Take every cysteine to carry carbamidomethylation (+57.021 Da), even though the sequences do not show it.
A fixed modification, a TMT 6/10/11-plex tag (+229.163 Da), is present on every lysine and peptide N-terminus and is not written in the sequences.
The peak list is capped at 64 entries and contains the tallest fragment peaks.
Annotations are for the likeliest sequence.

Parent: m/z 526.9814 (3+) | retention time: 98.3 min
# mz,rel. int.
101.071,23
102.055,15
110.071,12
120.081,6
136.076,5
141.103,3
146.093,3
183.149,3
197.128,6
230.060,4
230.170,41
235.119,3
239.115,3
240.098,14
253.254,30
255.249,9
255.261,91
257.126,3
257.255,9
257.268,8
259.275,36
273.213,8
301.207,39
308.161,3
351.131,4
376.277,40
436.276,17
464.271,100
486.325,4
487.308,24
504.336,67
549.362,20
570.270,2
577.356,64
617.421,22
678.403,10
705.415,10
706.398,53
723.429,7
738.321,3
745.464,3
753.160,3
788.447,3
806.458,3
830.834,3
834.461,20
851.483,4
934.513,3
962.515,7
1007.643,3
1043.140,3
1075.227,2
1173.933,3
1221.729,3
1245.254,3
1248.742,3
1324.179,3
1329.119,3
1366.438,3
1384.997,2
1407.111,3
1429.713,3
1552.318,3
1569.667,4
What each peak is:
376.277  y1 +K
504.336  y2 +Q
617.421  y3 +I
301.207  b1 +A
464.271  b2 +Y
577.356  b3 +I
706.398  b4 +E
834.461  b5 +Q
962.515  b6 +Q
486.325  y2-H2O
487.308  y2-NH3
273.213  a1
436.276  a2
549.362  a3
678.403  a4
806.458  a5
257.126  int(QQ)
101.071  imm. Q
102.055  imm. E
136.076  imm. Y
230.170  tag ion
Best candidate: AYIEQQIQK
P(correct): 0.99
Intensity explained: 64%
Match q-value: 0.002
Precursor neutral mass: 1577.922 Da

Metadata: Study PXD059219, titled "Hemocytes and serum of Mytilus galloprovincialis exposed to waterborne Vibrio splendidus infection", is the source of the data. Species of origin: Mytilus galloprovincialis. Protein cleavage by trypsin. The instrument was LTQ Orbitrap Elite.